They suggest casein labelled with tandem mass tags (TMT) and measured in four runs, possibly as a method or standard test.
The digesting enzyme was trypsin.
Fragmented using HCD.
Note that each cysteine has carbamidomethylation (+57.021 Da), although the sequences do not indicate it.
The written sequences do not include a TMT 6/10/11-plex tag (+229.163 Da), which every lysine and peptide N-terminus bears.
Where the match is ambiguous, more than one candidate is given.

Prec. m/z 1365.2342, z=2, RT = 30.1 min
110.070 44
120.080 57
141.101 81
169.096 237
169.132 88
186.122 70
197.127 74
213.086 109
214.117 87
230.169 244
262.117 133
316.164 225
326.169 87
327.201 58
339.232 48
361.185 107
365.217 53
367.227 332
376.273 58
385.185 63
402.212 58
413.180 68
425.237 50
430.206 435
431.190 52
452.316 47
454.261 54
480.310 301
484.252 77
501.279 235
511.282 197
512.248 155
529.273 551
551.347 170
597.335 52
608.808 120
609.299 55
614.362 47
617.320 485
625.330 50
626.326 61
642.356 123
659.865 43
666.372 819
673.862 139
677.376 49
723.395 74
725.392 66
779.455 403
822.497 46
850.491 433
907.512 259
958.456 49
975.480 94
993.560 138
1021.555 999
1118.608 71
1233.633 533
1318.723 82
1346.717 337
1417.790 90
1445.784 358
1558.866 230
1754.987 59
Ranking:
1) HIADLAGNPDLVLPVPAFNVINGGS - 99%
PTMs: only the fixed ones | Chemical formula: C121[13C]4H198N31[15N]O36 | Monoisotopic mass: 2728.4751 Da | Share of listed intensity explained: 81% | Bond coverage: 14 of 24 | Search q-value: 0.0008 | Order not shown by the fragments: P14-V15, P16-S25
Fragment assignments:
1021.555  b(8)
666.372  b(4)
529.273  internal PAFNV
1233.633  b(10)
430.206  internal PAFN
850.491  b(6)
779.455  b(5)
1445.784  b(12)
1346.717  b(11)
367.227  b(1)
480.310  b(2)
907.512  b(7)
230.169  intact tag
169.096  internal PA
1558.866  b(13)
316.164  internal PAF
551.347  b(3)
993.560  a(8)
262.117  internal FN
642.356  internal PAFNVI
213.086  internal PD
361.185  internal FNV
975.480  y(10)
1417.790  a(12)
169.132  internal PV-28
214.117  internal NV
326.169  internal PDL
1318.723  a(11)
141.101  internal PA-28
197.127  internal PV
723.395  b(12)^2
1118.608  b(9)
186.122  internal NV-28
626.326  internal PVPAFN
1754.987  b(15)
327.201  internal NVI
120.080  imm F
365.217  internal PVPA
425.237  internal PDLV
958.456  y(10)-17
339.232  a(1)
452.316  a(2)
822.497  a(6)
110.070  imm H